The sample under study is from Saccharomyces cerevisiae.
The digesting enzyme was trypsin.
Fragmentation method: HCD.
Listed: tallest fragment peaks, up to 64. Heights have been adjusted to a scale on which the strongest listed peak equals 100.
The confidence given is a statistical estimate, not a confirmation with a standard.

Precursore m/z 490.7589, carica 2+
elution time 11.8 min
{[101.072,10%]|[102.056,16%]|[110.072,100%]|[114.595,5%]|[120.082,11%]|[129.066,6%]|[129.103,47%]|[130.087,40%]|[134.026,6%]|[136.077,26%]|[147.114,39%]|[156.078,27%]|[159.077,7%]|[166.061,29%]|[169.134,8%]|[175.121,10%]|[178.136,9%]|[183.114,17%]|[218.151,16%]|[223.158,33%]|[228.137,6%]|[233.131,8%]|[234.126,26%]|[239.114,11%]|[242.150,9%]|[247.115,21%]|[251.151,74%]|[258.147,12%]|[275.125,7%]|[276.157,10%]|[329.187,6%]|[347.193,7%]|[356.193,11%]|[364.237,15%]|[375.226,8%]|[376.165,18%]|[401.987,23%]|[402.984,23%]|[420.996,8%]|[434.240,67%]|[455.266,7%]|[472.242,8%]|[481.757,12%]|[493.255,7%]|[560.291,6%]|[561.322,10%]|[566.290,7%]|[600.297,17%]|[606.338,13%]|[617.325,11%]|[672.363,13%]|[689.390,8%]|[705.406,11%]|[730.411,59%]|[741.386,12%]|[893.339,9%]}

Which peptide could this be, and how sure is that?
QYQTLEAK 0.99

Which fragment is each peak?
101.072	a1+
102.056	imm. E
129.103	y1-H2O+
130.087	y1-NH3+
136.077	imm. Y
147.114	y1+
218.151	y2+
329.187	y3-H2O+
347.193	y3+
481.757	parent-H2O++
561.322	y5+
672.363	y6-NH3+
689.390	y6+

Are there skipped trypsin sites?
None.

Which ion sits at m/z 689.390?
m/z 689.390 is assigned as y6+, that is, the last 6 residues (QTLEAK), charge 1+.

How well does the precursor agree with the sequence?
By calculation the m/z is 490.7560, which means an error of +5.9 ppm.